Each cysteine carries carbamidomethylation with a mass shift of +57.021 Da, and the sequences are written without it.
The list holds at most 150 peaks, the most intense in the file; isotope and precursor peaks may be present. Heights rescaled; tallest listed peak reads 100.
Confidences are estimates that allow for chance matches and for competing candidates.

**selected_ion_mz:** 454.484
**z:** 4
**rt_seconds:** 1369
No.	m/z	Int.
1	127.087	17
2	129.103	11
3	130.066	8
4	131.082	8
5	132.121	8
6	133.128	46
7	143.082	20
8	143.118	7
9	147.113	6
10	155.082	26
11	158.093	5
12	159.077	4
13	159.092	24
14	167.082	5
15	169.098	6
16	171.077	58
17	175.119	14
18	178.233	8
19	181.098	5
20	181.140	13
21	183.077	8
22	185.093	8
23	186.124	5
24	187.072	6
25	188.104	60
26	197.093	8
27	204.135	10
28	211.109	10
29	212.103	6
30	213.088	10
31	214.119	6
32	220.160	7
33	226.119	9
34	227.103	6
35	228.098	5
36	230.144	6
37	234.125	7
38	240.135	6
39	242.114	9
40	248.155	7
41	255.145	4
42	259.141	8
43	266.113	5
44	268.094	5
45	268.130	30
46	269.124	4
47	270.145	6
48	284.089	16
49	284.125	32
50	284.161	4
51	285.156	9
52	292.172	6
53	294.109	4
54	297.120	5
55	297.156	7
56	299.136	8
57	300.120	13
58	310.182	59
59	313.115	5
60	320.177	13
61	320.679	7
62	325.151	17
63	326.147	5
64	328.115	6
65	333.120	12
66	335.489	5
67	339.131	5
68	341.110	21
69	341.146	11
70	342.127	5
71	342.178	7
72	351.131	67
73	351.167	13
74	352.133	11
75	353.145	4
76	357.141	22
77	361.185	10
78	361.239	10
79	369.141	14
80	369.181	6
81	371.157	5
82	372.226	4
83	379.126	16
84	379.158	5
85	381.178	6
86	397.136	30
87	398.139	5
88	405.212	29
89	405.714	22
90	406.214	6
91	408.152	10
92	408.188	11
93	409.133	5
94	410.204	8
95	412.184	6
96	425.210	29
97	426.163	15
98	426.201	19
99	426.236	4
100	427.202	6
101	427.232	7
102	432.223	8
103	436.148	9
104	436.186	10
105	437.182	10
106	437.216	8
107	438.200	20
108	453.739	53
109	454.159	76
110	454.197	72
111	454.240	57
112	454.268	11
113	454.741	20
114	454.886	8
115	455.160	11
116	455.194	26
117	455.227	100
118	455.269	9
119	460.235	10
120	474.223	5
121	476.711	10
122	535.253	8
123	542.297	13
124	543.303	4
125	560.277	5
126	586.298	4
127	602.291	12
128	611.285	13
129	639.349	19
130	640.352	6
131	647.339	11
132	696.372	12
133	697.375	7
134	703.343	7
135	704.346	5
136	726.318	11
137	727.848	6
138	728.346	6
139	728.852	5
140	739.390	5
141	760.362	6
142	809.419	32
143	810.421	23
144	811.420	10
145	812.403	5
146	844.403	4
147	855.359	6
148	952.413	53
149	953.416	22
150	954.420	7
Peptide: IK(+4.03)DPDASK(+4.03)PEDWDER(+6.02) (99%)
Mods: a SILAC label on K2, a SILAC label on K8 and a heavy SILAC label on R15 | Formula: C71[13C]6H109[2H]8N21O29 | Theoretical neutral mass: 1813.9029 Da | Bonds covered: 8 of 14 | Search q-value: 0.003 | Taxon: Homo sapiens | Precursor neutral mass: 1813.907 Da
Annotation:
mz,ion
181.14,y1 +R(+6.02)
310.18,y2 +E
425.21,y3 +D
611.29,y4 +W
726.32,y5 +D
855.36,y6 +E
952.41,y7 +P
476.71,y7(2+)
727.85,y12(2+)
361.24,b3 +IK(+4.03)D
292.17,y2-H2O
408.19,y3-NH3
159.09,W immonium
728.35,y12(2+) iso1
728.85,y12(2+) iso2
953.42,y7 iso1
954.42,y7 iso2

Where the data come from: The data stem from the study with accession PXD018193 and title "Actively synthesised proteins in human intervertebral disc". The origin of the sample is Homo sapiens. Sample details: material: annulus fibrosus; clinical group: adolescent idiopathic scoliosis (young, non-degenerated); treatment: ex vivo explant culture with heavy arginine and lysine in hypoxia (1% oxygen); time: 7 days; medium: arginine- and lysine-free alpha-MEM with 10% dialysed FBS, Arg6 and Lys4. The peptides come from proteins digested with trypsin. Peptides were fragmented with HCD and the spectra were recorded on Orbitrap Fusion Lumos.